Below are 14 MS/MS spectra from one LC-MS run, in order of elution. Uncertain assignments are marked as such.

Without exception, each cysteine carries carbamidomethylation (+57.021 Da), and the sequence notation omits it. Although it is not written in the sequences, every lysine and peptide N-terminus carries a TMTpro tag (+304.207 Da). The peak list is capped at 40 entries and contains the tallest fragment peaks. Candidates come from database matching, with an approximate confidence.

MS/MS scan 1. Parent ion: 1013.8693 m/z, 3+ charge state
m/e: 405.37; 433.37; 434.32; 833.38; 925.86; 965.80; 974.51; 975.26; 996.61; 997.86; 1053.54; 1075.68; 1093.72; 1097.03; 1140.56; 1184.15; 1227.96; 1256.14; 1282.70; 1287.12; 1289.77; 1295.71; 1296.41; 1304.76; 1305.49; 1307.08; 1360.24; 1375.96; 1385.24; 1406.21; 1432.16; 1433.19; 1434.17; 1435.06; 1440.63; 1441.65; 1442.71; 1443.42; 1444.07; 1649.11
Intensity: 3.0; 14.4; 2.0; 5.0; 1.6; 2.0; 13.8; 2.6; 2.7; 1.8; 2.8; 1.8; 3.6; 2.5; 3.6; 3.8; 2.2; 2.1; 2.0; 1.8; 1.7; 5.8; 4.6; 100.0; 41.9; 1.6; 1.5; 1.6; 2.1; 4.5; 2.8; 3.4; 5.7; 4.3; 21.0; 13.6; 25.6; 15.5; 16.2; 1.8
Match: QPGSSSSSAPGQPSTGVARPTVSSGPVPR
Reliability: very likely
Share of listed intensity explained: 16% | Source protein: Protein SPT2 homolog (SPTY2D1, Q68D10) | Taxon: Homo sapiens
Peak labels: 405.37 = a1, 433.37 = b1, 434.32 = b1 13C, 833.38 = y17 2+, 974.51 = y20 2+, 996.61 = y10, 1053.54 = y22 2+, 1093.72 = b9, 1097.03 = y23 2+, 1140.56 = y24 2+, 1433.19 = b28 2+

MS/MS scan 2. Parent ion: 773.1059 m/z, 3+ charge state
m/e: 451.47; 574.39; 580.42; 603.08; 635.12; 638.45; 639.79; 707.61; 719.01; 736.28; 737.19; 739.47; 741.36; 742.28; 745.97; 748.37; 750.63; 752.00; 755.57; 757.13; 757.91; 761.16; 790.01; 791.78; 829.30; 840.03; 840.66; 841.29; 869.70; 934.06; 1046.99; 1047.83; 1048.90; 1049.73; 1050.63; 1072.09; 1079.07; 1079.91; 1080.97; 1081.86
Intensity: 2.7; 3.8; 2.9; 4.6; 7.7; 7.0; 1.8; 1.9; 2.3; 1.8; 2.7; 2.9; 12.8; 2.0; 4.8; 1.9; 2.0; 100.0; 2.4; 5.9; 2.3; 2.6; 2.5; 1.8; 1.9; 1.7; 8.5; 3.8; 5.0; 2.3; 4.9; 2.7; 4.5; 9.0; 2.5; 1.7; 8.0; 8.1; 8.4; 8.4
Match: AM[Oxidation]DTPKPAVSDEK
Reliability: near certain
Share of listed intensity explained: 26% | Source protein: Proliferation marker protein Ki-67 (MKI67, P46013) | Taxon: Homo sapiens
Peak labels: 451.47 = y1, 580.42 = y2, 635.12 = b6 2+, 638.45 = b3, 719.01 = b8 2+, 739.47 = b4, 741.36 = y8 2+, 790.01 = y9 2+, 840.66 = y10 2+, 869.70 = b11 2+, 934.06 = b12 2+, 1049.73 = y7, 1050.63 = y7 13C

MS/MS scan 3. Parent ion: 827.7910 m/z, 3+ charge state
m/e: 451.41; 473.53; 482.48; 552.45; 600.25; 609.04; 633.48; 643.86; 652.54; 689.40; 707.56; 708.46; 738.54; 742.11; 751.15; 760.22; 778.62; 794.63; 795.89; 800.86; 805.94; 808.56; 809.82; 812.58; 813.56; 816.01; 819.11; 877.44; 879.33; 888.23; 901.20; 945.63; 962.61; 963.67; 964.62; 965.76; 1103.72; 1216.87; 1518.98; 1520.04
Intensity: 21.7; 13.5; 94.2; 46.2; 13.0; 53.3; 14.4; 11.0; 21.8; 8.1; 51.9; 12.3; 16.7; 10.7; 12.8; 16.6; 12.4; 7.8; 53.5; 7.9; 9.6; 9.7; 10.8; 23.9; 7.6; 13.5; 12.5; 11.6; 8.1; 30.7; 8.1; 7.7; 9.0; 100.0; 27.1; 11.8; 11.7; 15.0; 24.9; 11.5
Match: LTSTPGNQISSQPQGETK
Reliability: very likely
Share of listed intensity explained: 70% | Source protein: DNA helicase MCM9 (MCM9, Q9NXL9) | Taxon: Homo sapiens
Peak labels: 451.41 = y1, 482.48 = y6 2+, 552.45 = y2, 609.04 = b9 2+, 633.48 = y9 2+, 652.54 = b10 2+, 707.56 = b4, 708.46 = b4 13C, 738.54 = y4, 751.15 = b12-H2O 2+, 760.22 = b12 2+, 808.56 = b13 2+, 888.23 = y14 2+, 901.20 = b15 2+, 945.63 = y6-H2O, 963.67 = y6, 964.62 = y6 13C, 1103.72 = b8, 1216.87 = b9, 1518.98 = b12, 1520.04 = b12 13C

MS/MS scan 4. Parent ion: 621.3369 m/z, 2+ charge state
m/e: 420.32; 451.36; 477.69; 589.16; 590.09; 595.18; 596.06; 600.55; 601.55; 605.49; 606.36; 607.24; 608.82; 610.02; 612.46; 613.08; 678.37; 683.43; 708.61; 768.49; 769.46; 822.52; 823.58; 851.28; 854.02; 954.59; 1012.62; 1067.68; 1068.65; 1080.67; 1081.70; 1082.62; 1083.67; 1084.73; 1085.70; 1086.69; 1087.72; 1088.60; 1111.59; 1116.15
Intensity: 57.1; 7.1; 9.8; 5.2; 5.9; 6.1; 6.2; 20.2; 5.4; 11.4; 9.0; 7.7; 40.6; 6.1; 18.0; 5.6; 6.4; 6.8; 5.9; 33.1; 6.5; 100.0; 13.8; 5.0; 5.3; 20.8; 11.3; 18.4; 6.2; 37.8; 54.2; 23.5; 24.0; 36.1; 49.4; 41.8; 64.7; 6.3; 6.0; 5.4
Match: DGQYWIR
Reliability: near certain
Share of listed intensity explained: 35% | Source protein: Malonate--CoA ligase ACSF3, mitochondrial (ACSF3, Q4G176) | Taxon: Homo sapiens
Peak labels: 420.32 = b1, 605.49 = b3, 612.46 = precursor-H2O 2+, 768.49 = b4, 769.46 = b4 13C, 822.52 = y6, 823.58 = y6 13C, 954.59 = b5, 1067.68 = b6, 1068.65 = b6 13C

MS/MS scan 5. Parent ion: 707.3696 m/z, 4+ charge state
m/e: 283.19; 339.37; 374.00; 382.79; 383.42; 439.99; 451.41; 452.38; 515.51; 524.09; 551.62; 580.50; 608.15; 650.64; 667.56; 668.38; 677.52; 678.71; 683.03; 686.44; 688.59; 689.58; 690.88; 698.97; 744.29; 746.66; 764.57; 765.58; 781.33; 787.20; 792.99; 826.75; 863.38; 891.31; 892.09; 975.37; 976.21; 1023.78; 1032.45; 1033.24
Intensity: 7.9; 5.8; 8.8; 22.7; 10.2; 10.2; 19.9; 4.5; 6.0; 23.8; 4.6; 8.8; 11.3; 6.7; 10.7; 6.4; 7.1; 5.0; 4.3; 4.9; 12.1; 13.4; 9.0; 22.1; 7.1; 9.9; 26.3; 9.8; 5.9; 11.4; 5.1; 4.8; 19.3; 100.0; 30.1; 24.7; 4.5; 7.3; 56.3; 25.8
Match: AHTPYINIYNCEPANPSEK
Reliability: near certain
Share of listed intensity explained: 64% | Source protein: B-lymphocyte antigen CD20 (MS4A1, P11836) | Taxon: Homo sapiens
Peak labels: 382.79 = y4 2+, 439.99 = y5 2+, 451.41 = y1, 452.38 = y1 13C, 524.09 = y7 2+, 551.62 = b7 2+, 580.50 = y2, 608.15 = b8 2+, 667.56 = y3, 689.58 = b9 2+, 746.66 = b10 2+, 764.57 = y4, 765.58 = y4 13C, 826.75 = b11 2+, 863.38 = y12 2+, 891.31 = b12 2+, 975.37 = b14 2+, 1032.45 = b15 2+

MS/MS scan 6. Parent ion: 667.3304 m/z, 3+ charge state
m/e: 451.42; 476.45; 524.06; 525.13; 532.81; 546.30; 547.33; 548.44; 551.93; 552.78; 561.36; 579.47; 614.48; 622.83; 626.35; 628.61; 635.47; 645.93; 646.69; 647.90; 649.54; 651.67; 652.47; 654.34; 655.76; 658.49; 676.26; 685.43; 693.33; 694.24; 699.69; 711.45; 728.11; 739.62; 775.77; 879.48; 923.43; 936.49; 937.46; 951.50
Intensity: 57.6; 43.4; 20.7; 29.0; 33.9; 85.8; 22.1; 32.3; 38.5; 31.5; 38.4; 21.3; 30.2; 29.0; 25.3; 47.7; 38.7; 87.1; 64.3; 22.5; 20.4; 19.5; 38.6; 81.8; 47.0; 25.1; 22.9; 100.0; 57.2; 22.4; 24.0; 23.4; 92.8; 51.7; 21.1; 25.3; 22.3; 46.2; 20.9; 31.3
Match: NTSTNEIGWFPCNR
Reliability: very likely
Share of listed intensity explained: 42% | Source protein: Proto-oncogene vav (VAV1, P15498) | Taxon: Homo sapiens
Peak labels: 524.06 = b7-H2O 2+, 525.13 = y8 2+, 532.81 = b7 2+, 546.30 = y4, 547.33 = y4 13C, 561.36 = b8 2+, 579.47 = a3, 654.34 = b9 2+, 676.26 = y5-NH3, 693.33 = y5, 694.24 = y5 13C, 728.11 = b10 2+, 879.48 = y6, 923.43 = a6, 936.49 = y7, 937.46 = y7 13C, 951.50 = b6

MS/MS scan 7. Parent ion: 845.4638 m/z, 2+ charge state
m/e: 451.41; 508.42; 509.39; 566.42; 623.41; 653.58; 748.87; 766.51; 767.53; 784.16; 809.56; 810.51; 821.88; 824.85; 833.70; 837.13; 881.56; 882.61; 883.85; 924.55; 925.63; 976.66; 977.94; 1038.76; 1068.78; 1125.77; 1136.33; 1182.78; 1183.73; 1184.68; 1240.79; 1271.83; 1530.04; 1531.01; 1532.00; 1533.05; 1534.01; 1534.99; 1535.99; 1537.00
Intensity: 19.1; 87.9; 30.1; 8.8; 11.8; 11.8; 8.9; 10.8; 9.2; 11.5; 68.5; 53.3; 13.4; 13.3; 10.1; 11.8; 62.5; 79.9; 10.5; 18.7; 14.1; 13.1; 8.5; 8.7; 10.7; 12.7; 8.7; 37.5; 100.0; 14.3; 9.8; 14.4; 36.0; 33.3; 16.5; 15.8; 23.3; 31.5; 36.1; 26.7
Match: GGFSLDWDGK
Reliability: near certain
Share of listed intensity explained: 39% | Source protein: FAD-dependent oxidoreductase domain-containing protein 1 (FOXRED1, Q96CU9) | Taxon: Homo sapiens
Peak labels: 451.41 = y1, 508.42 = y2, 509.39 = y2 13C, 566.42 = b3, 623.41 = y3, 653.58 = b4, 766.51 = b5, 809.56 = y4, 881.56 = b6, 924.55 = y5, 925.63 = y5 13C, 1182.78 = b8, 1271.83 = y8

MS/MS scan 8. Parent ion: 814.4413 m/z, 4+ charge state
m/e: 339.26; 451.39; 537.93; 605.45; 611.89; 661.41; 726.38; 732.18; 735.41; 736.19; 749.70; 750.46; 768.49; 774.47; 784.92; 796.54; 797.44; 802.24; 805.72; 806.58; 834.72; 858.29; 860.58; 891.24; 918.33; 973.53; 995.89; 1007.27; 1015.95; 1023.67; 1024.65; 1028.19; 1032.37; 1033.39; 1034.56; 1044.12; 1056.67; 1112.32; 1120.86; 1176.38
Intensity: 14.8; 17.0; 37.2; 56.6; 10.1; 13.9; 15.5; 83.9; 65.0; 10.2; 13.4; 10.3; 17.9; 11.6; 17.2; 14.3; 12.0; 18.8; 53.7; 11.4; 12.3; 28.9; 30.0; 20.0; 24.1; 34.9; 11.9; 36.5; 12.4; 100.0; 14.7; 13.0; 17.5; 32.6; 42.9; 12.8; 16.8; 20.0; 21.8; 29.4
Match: LENLLQQVSAEDFEKQNEEARR
Reliability: very likely
Share of listed intensity explained: 10% | Source protein: Dedicator of cytokinesis protein 8 (DOCK8, Q8NF50) | Taxon: Homo sapiens
Peak labels: 661.41 = b3, 774.47 = y6 or b4, 1007.27 = y14 2+, 1056.67 = y15 2+, 1120.86 = y16 2+

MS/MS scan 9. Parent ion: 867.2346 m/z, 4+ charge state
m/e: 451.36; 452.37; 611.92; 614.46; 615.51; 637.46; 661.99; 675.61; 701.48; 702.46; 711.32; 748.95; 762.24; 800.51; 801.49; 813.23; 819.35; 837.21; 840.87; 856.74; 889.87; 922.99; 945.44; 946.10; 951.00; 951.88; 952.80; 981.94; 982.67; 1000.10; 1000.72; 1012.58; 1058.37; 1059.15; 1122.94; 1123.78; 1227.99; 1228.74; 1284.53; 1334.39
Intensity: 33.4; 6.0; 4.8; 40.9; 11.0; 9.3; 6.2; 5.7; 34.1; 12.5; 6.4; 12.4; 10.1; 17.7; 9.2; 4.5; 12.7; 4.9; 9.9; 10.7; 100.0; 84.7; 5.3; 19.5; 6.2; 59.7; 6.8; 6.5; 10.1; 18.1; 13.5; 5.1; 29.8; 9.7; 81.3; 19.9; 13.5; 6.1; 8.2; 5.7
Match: VEGEFPTEEVTCKEPILVVSYK
Reliability: very likely
Share of listed intensity explained: 43% | Source protein: Pseudouridylate synthase RPUSD2 (RPUSD2, Q8IZ73) | Taxon: Homo sapiens
Peak labels: 451.36 = y1, 452.37 = y1 13C, 611.92 = y8 2+, 614.46 = y2, 615.51 = y2 13C, 661.99 = b9 2+, 701.48 = y3, 702.46 = y3 13C, 762.24 = b11 2+, 800.51 = y4, 801.49 = y4 13C, 945.44 = b6-H2O, 1012.58 = y6, 1058.37 = b13 2+, 1122.94 = b14 2+, 1227.99 = b16 2+, 1284.53 = b17 2+

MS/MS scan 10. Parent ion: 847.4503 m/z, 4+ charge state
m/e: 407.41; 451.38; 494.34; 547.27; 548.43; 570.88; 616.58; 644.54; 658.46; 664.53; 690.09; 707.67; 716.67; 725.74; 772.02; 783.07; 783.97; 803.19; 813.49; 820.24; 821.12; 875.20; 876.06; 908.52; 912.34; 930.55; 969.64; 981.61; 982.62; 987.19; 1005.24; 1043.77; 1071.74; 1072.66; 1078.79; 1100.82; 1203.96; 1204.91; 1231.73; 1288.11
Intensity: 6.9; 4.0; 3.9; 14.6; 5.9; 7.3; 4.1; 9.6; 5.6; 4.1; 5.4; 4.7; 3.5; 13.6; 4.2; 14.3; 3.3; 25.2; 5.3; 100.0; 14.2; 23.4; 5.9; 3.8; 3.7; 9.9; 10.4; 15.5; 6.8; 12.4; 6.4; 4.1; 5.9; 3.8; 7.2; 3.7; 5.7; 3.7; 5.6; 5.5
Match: FLVEDYCFADLAPQKPAPPLDTDR
Reliability: near certain
Share of listed intensity explained: 65% | Source protein: DNA polymerase delta subunit 2 (POLD2, P49005) | Taxon: Homo sapiens
Peak labels: 407.41 = y7 2+, 547.27 = y12 3+ or b2-H2O, 664.53 = b3, 707.67 = y10 2+, 725.74 = b9 2+, 783.07 = b10 2+, 813.49 = y7, 820.24 = y12 2+, 875.20 = b12 2+, 908.52 = b5, 912.34 = y14 2+, 969.64 = y15 2+, 981.61 = y9, 982.62 = y9 13C, 1005.24 = y16 2+, 1071.74 = b6, 1072.66 = b6 13C, 1078.79 = y17 2+, 1203.96 = b15 2+, 1231.73 = b7

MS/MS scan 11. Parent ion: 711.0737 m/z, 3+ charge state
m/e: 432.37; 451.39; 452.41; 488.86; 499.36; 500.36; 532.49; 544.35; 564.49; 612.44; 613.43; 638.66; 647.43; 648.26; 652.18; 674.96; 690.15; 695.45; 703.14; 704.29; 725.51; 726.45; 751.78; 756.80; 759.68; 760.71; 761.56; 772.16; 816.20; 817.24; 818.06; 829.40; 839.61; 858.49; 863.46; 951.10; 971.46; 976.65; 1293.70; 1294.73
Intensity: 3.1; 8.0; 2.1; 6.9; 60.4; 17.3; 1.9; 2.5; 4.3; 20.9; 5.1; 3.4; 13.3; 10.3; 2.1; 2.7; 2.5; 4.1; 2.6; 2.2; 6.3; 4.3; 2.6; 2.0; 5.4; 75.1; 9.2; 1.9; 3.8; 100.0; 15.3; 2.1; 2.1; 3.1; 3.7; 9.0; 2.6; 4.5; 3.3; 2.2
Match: ETLSQISDDLLIPGLGR
Reliability: very likely
Share of listed intensity explained: 72% | Source protein: DENN domain-containing protein 1B (DENND1B, Q6P3S1) | Taxon: Homo sapiens
Peak labels: 499.36 = y5, 500.36 = y5 13C, 612.44 = y6, 613.43 = y6 13C, 647.43 = b9 2+, 725.51 = y7, 760.71 = b11 2+, 817.24 = b12 2+, 863.46 = b5, 976.65 = b6, 1293.70 = b9, 1294.73 = b9 13C

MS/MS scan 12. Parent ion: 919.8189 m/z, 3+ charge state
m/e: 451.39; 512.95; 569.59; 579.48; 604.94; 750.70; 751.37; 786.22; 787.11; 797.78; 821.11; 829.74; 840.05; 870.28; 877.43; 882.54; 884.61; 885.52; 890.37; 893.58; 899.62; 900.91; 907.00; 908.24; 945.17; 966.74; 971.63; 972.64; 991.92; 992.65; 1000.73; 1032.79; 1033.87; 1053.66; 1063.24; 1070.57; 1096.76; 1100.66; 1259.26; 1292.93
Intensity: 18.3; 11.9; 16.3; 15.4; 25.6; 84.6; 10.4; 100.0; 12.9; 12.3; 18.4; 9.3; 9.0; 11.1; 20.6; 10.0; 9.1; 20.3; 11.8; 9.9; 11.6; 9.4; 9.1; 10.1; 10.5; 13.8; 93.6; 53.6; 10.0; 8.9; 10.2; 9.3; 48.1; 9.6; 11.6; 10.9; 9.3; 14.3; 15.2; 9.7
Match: TNVLYELAQYASEPSEQELLR
Reliability: toss-up
Peak labels: 750.70 = b10 2+, 786.22 = b11 2+, 829.74 = b12 2+, 971.63 = y8, 972.64 = y8 13C, 1100.66 = y9

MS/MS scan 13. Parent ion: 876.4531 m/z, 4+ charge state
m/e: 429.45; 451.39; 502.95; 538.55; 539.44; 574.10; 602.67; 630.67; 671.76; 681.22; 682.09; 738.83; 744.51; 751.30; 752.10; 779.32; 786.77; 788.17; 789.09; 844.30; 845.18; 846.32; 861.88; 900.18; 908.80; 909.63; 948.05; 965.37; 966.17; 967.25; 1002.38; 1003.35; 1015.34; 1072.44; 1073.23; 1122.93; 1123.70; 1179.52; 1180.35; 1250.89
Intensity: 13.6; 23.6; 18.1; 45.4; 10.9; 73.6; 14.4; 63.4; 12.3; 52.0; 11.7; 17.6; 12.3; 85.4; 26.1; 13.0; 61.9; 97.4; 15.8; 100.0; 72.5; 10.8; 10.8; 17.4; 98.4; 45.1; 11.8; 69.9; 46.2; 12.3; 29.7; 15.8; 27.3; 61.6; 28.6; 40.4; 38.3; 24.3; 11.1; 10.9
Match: EIAGSLEAALTDVLEDAPAESPYCLLASHR
Reliability: very likely
Share of listed intensity explained: 37% | Source protein: Conserved oligomeric Golgi complex subunit 2 (COG2, Q14746) | Taxon: Homo sapiens
Peak labels: 502.95 = b7 2+, 744.51 = b5-H2O, 786.77 = y21 3+ or y14 2+, 844.30 = y15 2+, 900.18 = b15-H2O 2+ or y16-NH3 2+, 908.80 = y16 2+ or b15 2+, 965.37 = y17 2+, 1002.38 = b17 2+ or y8-NH3, 1072.44 = y19 2+, 1122.93 = y20 2+, 1179.52 = y21 2+

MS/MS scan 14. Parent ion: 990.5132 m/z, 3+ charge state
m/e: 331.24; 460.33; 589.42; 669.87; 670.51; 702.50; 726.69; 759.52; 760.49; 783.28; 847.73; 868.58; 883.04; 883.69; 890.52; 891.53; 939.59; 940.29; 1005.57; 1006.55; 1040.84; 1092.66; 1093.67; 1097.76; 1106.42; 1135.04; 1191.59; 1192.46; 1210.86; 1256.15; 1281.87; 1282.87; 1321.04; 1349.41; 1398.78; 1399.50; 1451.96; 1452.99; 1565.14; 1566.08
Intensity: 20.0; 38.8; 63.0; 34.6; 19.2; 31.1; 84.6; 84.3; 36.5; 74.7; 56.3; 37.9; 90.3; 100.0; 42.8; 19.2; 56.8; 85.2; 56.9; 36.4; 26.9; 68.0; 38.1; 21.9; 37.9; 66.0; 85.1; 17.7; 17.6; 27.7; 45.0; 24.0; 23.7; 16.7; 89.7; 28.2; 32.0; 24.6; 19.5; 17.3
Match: SYELAGGDLAGLLEALSDMGLEEGVR
Reliability: near certain
Share of listed intensity explained: 69% | Source protein: Nuclear factor NF-kappa-B p100 subunit (NFKB2, Q00653) | Taxon: Homo sapiens
Peak labels: 331.24 = y3, 460.33 = y4, 589.42 = y5, 702.50 = y6, 759.52 = y7, 760.49 = y7 13C, 783.28 = b13 2+, 847.73 = b14 2+, 868.58 = b5, 883.04 = b15 2+, 890.52 = y8, 891.53 = y8 13C, 939.59 = b16 2+, 1005.57 = y9, 1006.55 = y9 13C, 1040.84 = b18 2+, 1092.66 = y10, 1093.67 = y10 13C, 1106.42 = b19 2+, 1135.04 = b20 2+, 1191.59 = b21 2+, 1210.86 = b9, 1281.87 = b10, 1282.87 = b10 13C, 1451.96 = b12, 1452.99 = b12 13C, 1565.14 = b13, 1566.08 = b13 13C

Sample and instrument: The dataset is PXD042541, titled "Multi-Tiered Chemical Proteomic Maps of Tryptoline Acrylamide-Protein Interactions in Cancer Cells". Sample origin: Homo sapiens. Sample conditions: strain: Ramos; material: cells. Protease for the digest: trypsin. Frag. method: CID. MS2 resolution: low (0.5 m/z tolerance).